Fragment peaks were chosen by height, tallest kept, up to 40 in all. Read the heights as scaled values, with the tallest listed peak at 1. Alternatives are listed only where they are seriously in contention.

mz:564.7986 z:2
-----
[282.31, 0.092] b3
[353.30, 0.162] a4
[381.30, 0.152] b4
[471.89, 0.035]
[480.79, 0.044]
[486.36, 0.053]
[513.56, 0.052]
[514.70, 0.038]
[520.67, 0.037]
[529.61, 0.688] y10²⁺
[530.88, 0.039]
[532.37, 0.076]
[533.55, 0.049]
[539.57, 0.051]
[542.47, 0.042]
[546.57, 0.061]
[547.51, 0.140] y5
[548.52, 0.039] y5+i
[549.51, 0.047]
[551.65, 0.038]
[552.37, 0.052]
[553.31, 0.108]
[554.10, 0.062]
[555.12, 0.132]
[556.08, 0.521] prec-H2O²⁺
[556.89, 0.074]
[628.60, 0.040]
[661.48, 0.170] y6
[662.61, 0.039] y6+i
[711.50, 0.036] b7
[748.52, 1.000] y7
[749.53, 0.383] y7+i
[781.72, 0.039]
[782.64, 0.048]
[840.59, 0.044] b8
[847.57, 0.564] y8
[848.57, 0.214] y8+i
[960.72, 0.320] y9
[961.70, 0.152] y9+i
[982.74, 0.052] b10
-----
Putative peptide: APLVSNEEAAK
Confidence: 0.99
Modified residues: none
Molecular formula: C48H81N13O18
Mass error: +0.3 ppm
Protein match: 4Fe-4S ferredoxin-type domain-containing protein (SELMODRAFT_422906, D8SJY1)
Organism: Selaginella moellendorffii
Precursor neutral mass: 1127.583 Da
Residues whose order the peaks leave open: none

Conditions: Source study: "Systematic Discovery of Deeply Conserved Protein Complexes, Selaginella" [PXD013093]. Sample origin: Selaginella moellendorffii. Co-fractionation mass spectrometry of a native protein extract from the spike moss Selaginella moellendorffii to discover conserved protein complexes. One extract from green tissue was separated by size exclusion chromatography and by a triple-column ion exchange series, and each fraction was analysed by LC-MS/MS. Recorded for this sample: run type: fraction series; material: green tissue; extract: native protein extract, size exclusion chromatography; fraction: SEC fraction 04. Protein digestion was performed with trypsin. Spectrometer: Orbitrap Fusion Lumos. The fragment scans are low resolution (about ±0.5 m/z).